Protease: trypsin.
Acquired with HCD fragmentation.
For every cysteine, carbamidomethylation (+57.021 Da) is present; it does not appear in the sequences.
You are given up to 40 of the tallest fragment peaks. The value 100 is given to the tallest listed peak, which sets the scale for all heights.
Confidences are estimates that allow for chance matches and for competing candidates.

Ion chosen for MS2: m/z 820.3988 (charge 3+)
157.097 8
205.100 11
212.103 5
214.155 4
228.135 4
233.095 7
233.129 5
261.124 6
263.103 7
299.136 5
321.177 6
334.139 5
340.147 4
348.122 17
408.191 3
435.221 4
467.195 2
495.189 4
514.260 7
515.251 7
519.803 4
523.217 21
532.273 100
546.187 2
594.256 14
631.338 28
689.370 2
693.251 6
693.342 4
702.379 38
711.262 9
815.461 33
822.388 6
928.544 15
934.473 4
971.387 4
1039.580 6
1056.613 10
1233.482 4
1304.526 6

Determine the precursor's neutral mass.
From (m/z − 1.00728) × 3 we get 2458.175 Da.

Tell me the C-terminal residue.
Lysine (K)

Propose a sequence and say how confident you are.
TMDFSEPYFDAVQLIAVPNSSK, secure

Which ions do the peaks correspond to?
ion	m/z
a2	205.100
int PN	212.103
int VQ	228.135
b2	233.095
int PY-CO	233.129
int PY	261.124
int DF	263.103
int PNS	299.136
y3	321.177
int FDA	334.139
b3	348.122
int PYF	408.191
y4	435.221
a4	467.195
b4	495.189
y5-H2O	514.260
y5-NH3	515.251
y10-H2O^2+	519.803
int PYFD	523.217
y5	532.273
int PYFDA	594.256
y6	631.338
b6-H2O	693.251
y7	702.379
b6	711.262
y8	815.461
y9	928.544
b8	971.387
y10-NH3	1039.580
y10	1056.613
b10	1233.482
b11	1304.526

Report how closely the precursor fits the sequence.
Calculation gives m/z 820.3982, hence an error of +0.8 ppm.

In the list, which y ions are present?
y3, y4, y5, y6, y7, y8, y9 and y10.